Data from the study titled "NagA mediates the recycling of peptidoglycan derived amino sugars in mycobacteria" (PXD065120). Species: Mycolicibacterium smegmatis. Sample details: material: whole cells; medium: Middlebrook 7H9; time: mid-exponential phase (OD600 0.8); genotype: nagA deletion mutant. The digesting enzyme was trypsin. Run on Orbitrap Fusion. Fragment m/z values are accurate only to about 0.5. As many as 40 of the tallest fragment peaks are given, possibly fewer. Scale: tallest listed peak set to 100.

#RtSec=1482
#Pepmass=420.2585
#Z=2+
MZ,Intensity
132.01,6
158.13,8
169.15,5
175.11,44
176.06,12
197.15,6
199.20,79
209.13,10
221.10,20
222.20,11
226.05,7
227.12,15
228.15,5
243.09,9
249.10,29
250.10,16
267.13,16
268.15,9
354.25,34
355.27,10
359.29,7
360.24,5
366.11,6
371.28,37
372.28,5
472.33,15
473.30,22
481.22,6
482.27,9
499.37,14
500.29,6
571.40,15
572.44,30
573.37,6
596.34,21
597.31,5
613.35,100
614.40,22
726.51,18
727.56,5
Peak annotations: 175.11 is y1+; 371.28 is y3+; 499.37 is y4+; 613.35 is y5+; 726.51 is y6+; 227.12 is b2+; 158.13 is y1-NH3+; 354.25 is y3-NH3+; 481.22 is y4-H2O+; 482.27 is y4-NH3+; 596.34 is y5-NH3+; 209.13 is b2-H2O+; 199.20 is a2+; 355.27 is y3-NH3+ M+1; 372.28 is y3+ M+1; 500.29 is y4+ M+1; 597.31 is y5-NH3+ M+1; 614.40 is y5+ M+1; 727.56 is y6+ M+1
Peptide matches:
* LINQPVR (99%)
Modifications: none; Calculated monoisotopic mass: 838.5025 Da; Precursor mass error: -0.0 ppm; Share of listed intensity explained: 63%; Bond coverage: 5 of 6; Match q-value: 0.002; Protein's organism: Mycolicibacterium smegmatis; Neutral mass: 838.502 Da